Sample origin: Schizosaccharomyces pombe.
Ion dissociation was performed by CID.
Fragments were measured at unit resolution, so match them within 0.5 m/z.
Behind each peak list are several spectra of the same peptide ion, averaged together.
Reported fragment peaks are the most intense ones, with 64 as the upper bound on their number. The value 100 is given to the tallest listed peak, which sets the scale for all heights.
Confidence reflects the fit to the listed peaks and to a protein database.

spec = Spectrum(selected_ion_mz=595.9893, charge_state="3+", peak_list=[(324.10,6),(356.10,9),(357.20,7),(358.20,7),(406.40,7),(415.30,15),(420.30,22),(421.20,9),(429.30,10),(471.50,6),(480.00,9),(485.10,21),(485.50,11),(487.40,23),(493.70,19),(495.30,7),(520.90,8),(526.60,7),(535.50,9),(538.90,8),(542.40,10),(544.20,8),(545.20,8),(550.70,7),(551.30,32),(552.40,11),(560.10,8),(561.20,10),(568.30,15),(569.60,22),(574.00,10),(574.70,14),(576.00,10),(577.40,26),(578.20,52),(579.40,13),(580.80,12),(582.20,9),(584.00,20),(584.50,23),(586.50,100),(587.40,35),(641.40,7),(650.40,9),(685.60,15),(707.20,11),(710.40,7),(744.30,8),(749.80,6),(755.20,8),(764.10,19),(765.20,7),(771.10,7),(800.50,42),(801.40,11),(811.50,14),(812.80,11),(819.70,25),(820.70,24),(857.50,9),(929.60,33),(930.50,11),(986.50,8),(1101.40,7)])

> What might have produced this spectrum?
LPHFNTFEDVVNLLK
Reliability: very high

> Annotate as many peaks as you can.
y5 586.50
y7 800.50
y5+i 587.40
y8 929.60
b9²⁺ 551.30
y4 487.40
b7-H2O²⁺ 420.30
b8²⁺ 493.70
b13²⁺ 764.10
y6 685.60
b14-H2O²⁺ 811.50
y7+i 801.40
y8+i 930.50
b7²⁺ 429.30
b9-H2O²⁺ 542.40
b11²⁺ 650.40
b7 857.50
y9²⁺ 538.90
b8 986.50
b11-H2O²⁺ 641.40
b6 710.40
b4 495.30

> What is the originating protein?
NAD-dependent histone deacetylase sir2 (sir2, O94640), residues 140 to 154.

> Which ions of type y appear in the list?
y4, y5, y6, y7, y8 and y9.

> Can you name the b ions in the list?
b4, b6, b7, b8, b9, b11 and b13.